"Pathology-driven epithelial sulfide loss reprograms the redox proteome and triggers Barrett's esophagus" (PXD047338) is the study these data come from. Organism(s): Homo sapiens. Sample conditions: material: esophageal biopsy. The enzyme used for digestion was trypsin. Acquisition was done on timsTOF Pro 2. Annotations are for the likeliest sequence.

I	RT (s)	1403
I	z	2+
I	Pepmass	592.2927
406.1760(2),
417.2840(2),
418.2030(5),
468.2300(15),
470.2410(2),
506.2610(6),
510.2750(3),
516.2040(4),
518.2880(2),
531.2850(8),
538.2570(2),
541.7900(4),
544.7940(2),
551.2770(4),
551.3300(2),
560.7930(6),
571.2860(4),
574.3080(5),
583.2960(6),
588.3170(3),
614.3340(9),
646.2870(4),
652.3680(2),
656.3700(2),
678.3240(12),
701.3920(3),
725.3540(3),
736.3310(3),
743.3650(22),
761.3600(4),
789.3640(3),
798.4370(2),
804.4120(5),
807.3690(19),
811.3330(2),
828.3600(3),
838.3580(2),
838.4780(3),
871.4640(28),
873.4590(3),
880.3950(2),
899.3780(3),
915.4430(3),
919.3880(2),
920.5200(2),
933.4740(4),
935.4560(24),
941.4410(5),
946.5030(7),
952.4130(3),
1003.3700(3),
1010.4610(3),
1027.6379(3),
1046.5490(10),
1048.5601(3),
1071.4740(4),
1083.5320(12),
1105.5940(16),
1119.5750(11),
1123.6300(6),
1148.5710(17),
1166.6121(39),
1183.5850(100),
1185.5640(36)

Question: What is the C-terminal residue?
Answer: R, that is, arginine.

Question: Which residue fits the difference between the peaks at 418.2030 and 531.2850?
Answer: Delta = 113.0820; match: leucine or isoleucine (L/I) (residue mass 113.0841).

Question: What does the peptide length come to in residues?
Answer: 9 residues in total.

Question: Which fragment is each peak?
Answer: 418.2030 y3, 531.2850 y4, 678.3240 y5, 807.3690 y6, 935.4560 y7, 468.2300 y7²⁺, 506.2610 b4, 743.3650 y6-CH4SO, 789.3640 y6-H2O, 871.4640 y7-CH4SO, 583.2960 prec-H2O²⁺

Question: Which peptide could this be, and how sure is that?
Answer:
1. TFKEM[+15.9949]LQDR, probability 0.99

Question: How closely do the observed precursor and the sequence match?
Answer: Error +0.5 ppm vs. calculated m/z 592.2924.

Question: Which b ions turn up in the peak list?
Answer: b4.

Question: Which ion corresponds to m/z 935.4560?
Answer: m/z 935.4560 is identified as y7, representing the last 7 residues (KEMLQDR), charge 1+.

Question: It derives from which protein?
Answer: LIM domain only protein 7 (LMO7, Q8WWI1), residues 780 to 788.